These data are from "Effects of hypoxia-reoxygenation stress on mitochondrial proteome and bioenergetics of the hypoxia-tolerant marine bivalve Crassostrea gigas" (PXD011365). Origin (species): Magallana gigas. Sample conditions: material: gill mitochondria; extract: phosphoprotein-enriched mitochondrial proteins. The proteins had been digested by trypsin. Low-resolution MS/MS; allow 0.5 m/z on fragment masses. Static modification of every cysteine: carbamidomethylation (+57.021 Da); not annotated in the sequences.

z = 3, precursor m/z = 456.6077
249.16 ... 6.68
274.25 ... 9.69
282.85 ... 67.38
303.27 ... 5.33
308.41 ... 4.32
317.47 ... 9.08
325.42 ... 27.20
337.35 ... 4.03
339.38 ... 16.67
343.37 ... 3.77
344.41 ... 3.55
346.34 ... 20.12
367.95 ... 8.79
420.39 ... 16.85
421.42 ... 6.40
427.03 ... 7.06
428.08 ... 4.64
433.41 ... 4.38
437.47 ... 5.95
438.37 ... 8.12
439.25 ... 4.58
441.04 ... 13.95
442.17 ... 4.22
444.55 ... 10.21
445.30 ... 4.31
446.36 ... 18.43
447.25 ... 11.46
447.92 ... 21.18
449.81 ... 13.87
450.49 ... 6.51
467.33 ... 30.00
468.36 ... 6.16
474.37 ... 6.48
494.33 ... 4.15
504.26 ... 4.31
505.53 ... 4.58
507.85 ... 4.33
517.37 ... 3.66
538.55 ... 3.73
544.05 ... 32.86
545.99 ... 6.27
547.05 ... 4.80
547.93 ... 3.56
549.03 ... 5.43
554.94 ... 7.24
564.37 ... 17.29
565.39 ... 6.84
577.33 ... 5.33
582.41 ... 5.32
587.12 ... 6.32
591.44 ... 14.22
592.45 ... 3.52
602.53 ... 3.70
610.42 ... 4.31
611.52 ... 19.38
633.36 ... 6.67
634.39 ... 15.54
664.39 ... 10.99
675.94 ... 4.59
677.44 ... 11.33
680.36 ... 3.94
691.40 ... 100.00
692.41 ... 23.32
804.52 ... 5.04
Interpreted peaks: {"474.37": "y4", "634.39": "y5", "691.40": "y6", "346.34": "y6^2+", "804.52": "y7", "507.85": "y9^2+", "467.33": "b4", "564.37": "b5", "282.85": "b5^2+", "677.44": "b6", "339.38": "b6^2+", "367.95": "b7^2+", "447.92": "b8^2+", "611.52": "b11^2+ or y11-H2O^2+", "468.36": "b4 isotope", "565.39": "b5 isotope", "692.41": "y6 isotope"}
Top candidate: KPQLPIGCTIIK (near certain, 99%)
Mods: only the fixed ones
Chemical formula: C62H110N16O16S
Monoisotopic mass: 1366.8006 Da
Bonds covered: 6 of 11
Protein match: Sema domain-containing protein (A0A8W8LTF4)
Protein positions: 952-963
Protein's organism: Magallana gigas
Precursor neutral mass: 1366.801 Da
Residues whose order the peaks leave open: K1-Q3, T9-K12